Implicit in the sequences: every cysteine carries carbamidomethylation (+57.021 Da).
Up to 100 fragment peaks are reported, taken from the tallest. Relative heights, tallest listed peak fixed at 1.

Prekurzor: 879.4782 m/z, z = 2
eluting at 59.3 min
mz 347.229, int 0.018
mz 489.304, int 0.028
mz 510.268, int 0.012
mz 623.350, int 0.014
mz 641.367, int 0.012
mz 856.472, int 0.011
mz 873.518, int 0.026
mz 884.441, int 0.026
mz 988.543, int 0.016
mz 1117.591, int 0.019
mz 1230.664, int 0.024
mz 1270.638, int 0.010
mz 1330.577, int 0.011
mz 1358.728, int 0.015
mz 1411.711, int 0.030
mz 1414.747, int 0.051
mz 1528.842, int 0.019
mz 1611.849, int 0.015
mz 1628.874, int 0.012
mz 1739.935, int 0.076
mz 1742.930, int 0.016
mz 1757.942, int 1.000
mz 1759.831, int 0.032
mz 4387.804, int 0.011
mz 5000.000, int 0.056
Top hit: AGTLGQLEDLRDAALSK [99%]
Monoisotopic mass: 1756.9319 Da
Share of listed intensity explained: 81%
Cleavages seen: 9 of 16
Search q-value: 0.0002
Measured neutral mass: 1756.942 Da
Order not shown by the fragments: A1-T3, L4-G5, L10-D12, L15-S16
Peaks accounted for:
- prec, 1757.94
- b_14, 1411.71
- y_5, 489.30
- y_8, 873.52
- y_11, 1230.66
- y_14, 1528.84
- y_10, 1117.59
- y_3, 347.23
- y_9, 988.54
- b_16, 1611.85
- y_12, 1358.73
- b_7-H2O, 623.35
- b_7, 641.37
- b_6-H2O, 510.27
- y_8-NH3, 856.47

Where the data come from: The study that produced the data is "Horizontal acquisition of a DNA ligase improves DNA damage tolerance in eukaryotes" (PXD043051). Sample: Adineta vaga. The sample: material: whole animal soluble protein extract. The enzyme used for digestion was trypsin. The spectra were recorded on timsTOF Pro.